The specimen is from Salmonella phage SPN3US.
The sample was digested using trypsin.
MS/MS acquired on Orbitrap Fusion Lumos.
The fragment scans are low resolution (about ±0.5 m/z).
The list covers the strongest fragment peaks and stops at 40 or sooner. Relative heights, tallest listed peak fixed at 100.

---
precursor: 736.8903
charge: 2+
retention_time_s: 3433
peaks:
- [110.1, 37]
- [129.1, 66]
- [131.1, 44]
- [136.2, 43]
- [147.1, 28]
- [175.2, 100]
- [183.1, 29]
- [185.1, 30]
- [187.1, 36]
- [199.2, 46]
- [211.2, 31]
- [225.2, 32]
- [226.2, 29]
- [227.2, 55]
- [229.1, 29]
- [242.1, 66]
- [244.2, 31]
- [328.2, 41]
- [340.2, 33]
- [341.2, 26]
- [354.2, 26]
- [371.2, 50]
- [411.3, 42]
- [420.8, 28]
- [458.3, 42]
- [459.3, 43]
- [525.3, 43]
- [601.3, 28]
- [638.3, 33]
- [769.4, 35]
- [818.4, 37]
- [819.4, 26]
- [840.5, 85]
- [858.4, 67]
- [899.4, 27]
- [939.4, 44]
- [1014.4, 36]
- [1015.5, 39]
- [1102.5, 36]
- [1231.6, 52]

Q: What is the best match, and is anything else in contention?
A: LQEYVAMLHAAAR (99%)

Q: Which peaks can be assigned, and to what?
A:
110.1  immonium H
136.2  immonium Y
175.2  y1
225.2  b2-NH3
229.1  y2-NH3
242.1  b2
354.2  b3-NH3
371.2  b3
420.8  y8++
525.3  y5
638.3  y6
769.4  y7
818.4  b7-NH3
840.5  y8
939.4  y9
1102.5  y10
1231.6  y11

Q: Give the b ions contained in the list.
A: b2 and b3.

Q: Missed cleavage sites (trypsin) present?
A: Missed sites: 0.